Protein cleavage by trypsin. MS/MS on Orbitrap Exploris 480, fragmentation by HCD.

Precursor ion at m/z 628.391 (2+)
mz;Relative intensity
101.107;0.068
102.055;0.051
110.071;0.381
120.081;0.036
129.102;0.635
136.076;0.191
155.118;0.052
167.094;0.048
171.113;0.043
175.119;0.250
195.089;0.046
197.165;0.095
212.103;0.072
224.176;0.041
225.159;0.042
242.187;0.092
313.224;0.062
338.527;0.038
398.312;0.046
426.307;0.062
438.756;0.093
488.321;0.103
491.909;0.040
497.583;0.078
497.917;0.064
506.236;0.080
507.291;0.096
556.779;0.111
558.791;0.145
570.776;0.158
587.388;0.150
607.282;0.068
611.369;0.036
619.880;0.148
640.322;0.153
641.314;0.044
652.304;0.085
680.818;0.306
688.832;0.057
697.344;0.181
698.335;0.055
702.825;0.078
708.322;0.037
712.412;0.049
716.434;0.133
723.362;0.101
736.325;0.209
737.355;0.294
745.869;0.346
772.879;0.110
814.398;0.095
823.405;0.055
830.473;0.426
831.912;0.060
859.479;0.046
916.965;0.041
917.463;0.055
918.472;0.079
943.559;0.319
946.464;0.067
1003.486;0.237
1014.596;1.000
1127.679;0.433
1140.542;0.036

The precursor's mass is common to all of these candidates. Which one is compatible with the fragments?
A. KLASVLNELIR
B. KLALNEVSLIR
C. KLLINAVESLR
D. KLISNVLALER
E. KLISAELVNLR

The answer is B, KLALNEVSLIR. Matched b and y ions: 6 for A, 11 for B, 4 for C, 4 for D and 4 for E.

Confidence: 99%
Ions assigned:
- a(1), 101.107
- imm E, 102.055
- y(1), 175.119
- b(2)-H2O, 224.176
- b(2)-NH3, 225.159
- b(2), 242.187
- b(3), 313.224
- a(4), 398.312
- b(4), 426.307
- y(4), 488.321
- y(5), 587.388
- prec-NH3++, 619.880
- y(6), 716.434
- y(7), 830.473
- y(8), 943.559
- y(9), 1014.596
- y(10), 1127.679
Probable co-eluting peptide: ARYDTEPLGHYGLATPNYCHFTSPIRR (5+), giving b(4) 506.236, b(5) 607.282, b(6) 736.325, b(8) 946.464, b(9) 1003.486, b(10) 1140.542